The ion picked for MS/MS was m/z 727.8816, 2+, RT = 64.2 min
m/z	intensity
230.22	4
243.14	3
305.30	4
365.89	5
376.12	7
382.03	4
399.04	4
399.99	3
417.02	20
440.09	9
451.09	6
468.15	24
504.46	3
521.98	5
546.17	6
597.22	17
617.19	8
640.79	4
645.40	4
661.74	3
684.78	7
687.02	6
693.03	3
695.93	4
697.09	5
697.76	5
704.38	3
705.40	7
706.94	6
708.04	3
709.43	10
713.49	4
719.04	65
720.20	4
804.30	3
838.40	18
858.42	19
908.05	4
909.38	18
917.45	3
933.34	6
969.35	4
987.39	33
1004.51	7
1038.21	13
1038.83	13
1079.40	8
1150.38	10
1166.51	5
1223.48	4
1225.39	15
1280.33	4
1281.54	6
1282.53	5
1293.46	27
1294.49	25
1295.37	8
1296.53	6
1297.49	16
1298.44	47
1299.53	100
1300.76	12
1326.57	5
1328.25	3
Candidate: [TMTpro]-YEQLAEQNR (99%)
Mods: a TMTpro tag on the N-terminus; Molecular formula: C56[13C]7H100N16[15N]2O21; Error: +0.0 ppm; Explained intensity: 35%; Cleavages seen: 6 of 8; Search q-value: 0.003; Source protein: Keratin, type I cytoskeletal 10 (KRT10, P13645); Residues: 325-333; Organism: Homo sapiens; Neutral mass: 1453.749 Da; Order not shown by the fragments: Q3-L4, N8-R9
Fragment annotation: {"719.04": "parent-H2O^2", "987.39": "y8", "468.15": "b1", "417.02": "y3", "858.42": "y7", "838.40": "b4", "909.38": "b5", "597.22": "b2", "440.09": "a1", "617.19": "y5", "546.17": "y4", "1166.51": "b7", "969.35": "y8-H2O", "399.04": "y3-H2O"}

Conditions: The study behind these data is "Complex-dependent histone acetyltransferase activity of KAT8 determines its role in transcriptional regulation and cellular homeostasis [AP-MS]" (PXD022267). This one is from Homo sapiens. Experimental condition: strain: THP-1; material: cells, anti-FLAG immunoprecipitate; treatment: anti-FLAG pull-down; mixed bait: parental, FLAG-KANSL2, FLAG-KANSL3, FLAG-KAT8. Proteolysis: trypsin. MS2 spectra: CID, acquired on Orbitrap Fusion Lumos. Fragment masses are of low resolution, good to about 0.5 m/z.